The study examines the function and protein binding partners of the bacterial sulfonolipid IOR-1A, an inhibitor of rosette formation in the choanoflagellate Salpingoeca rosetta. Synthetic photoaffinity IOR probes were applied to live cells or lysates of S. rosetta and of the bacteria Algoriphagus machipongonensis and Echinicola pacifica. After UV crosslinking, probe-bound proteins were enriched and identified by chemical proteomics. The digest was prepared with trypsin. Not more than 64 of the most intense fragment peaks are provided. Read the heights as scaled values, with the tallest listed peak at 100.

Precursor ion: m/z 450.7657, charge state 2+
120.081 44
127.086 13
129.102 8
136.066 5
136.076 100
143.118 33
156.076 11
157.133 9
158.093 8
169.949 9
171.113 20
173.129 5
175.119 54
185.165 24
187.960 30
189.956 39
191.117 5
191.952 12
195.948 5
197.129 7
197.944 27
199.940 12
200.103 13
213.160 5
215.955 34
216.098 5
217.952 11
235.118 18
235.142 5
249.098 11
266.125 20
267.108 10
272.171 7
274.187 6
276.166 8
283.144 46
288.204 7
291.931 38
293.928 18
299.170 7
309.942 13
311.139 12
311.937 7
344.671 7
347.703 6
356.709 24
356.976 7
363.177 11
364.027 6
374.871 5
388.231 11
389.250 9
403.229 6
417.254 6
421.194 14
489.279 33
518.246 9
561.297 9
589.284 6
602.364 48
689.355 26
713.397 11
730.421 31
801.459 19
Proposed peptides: {"VAQLTNVR": 0.99}
Chemical formula: C38H69N13O12 | Calculated mass: 899.5189 Da | Precursor mass error: -2.2 ppm | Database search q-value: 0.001 | Species: Salpingoeca rosetta | Precursor neutral mass: 899.517 Da | Stretches of unproven order: none
Annotated peaks: 143.118 is a2, 158.093 is y1-NH3, 171.113 is b2, 175.119 is y1, 274.187 is y2, 299.170 is b3, 356.709 is y6-H2O++, 388.231 is y3, 489.279 is y4, 602.364 is y5, 713.397 is y6-NH3, 730.421 is y6, 801.459 is y7